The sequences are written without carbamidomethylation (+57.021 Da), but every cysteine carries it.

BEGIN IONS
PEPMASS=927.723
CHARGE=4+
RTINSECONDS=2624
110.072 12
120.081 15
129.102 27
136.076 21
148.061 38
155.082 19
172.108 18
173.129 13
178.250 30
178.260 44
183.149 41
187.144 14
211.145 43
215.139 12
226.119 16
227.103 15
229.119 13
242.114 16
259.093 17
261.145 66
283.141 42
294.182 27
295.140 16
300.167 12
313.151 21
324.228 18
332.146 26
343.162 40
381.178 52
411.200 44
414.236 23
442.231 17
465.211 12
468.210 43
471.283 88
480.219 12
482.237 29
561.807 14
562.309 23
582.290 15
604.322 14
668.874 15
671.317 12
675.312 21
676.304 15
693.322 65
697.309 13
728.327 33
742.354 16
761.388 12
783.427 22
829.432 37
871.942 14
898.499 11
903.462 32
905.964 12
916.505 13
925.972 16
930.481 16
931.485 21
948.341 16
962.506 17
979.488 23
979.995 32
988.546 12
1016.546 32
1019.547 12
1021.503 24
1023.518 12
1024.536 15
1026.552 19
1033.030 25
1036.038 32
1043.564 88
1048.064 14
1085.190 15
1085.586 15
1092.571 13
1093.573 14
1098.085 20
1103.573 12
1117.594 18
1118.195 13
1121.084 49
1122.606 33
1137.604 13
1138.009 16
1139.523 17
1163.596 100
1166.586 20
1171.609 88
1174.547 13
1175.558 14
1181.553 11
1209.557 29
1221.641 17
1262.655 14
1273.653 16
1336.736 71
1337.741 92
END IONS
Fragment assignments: 148.061: y1+; 261.145: y2+; 471.283: y4+; 783.427: y7+; 1163.596: y11+; 215.139: b2+; 930.481: b9+; 1043.564: b10+; 1336.736: b13+; 668.874: b13++; 294.182: b3-H2O+; 1122.606: b11-H2O+; 561.807: b11-H2O++; 829.432: b17-NH3++; 1023.518: b20-H2O++; 187.144: a2+; 226.119: int(PGA); 242.114: int(PGS); 283.141: int(PGQ); 295.140: int(PSQ-H2O); 313.151: int(PSQ); 324.228: int(PLL); 381.178: int(PGPE); 411.200: int(PGQQ); 468.210: int(PGSPE); 482.237: int(PGQQA); 604.322: int(PQHQL); 671.317: int(PYPGQQ); 110.072: H immonium; 136.076: Y immonium; 1337.741: b13+ 13C
Peptide: LTPGAPQHQLPPVPGSPEPYPGQQAPGPEPSQPLLE
Confidence: 90%
Share of listed intensity explained: 43%; Bond coverage: 9 of 35; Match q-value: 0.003; Protein: Coiled-coil domain-containing protein 86 (CCDC86, Q9H6F5); Taxon: Homo sapiens; Order not fixed by the main ion series: L1-T2, P3-Q9, P11-V13, P14-A25, P26-E29, P30-Q32, P33-L34

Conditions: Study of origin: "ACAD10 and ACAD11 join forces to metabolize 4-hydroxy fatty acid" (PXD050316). Sample origin: Homo sapiens. Sample conditions: material: cell lysate affinity pull-down; extract: anti-HA pull-down. The proteins had been digested by Glu-C. Measured on Orbitrap Fusion Lumos (HCD).